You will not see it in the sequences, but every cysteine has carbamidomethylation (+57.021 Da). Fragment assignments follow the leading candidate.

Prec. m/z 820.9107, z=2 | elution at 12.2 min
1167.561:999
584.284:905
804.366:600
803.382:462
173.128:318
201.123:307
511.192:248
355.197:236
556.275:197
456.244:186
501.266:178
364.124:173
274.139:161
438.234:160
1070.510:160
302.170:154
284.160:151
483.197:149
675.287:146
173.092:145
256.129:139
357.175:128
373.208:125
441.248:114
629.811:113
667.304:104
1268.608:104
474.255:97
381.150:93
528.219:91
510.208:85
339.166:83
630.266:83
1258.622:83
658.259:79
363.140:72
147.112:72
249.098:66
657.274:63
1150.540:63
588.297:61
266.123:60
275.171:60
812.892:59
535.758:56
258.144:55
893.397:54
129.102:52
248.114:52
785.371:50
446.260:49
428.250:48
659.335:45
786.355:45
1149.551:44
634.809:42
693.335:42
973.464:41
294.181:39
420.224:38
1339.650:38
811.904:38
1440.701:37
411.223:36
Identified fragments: 147.112 is y1 +K; 275.171 is y2 +Q; 501.266 is y4 +PE; 588.297 is y5 +S; 659.335 is y6 +A; 973.464 is y9 +ANE; 1070.510 is y10 +P; 535.758 is y10++; 1167.561 is y11 +P; 584.284 is y11++; 1268.608 is y12 +T; 634.809 is y12++; 1339.650 is y13 +A; 1440.701 is y14 +T; 201.123 is b2 +TV; 302.170 is b3 +T; 373.208 is b4 +A; 474.255 is b5 +T; 129.102 is y1-H2O; 258.144 is y2-NH3; 1149.551 is y11-H2O; 1150.540 is y11-NH3; 284.160 is b3-H2O; 355.197 is b4-H2O; 456.244 is b5-H2O; 173.128 is a2; 446.260 is a5; 811.904 is precursor-H2O++; 173.092 is int. TA; 256.129 is int. ASP; 274.139 is int. TAT
First choice: TVTATPPANEASPEQK, 99%
Mods: none; Molecular formula: C69H113N19O27; Monoisotopic mass: 1639.8053 Da; Share of listed intensity explained: 57%; Backbone bonds with an ion: 11 of 15; Precursor neutral mass: 1639.807 Da; Order taken from the database: T1-V2, A8-E10, P13-E14

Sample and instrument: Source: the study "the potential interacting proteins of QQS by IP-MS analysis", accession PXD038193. The biological material was derived from Arabidopsis thaliana. Conditions of this sample: material: anthers; time: flower stage 12-15; genotype: QQS overexpression (35S:QQS-GFP); extract: anti-GFP immunoprecipitation. The proteins were cleaved with trypsin. The instrument in this experiment was LTQ; ions were fragmented by HCD.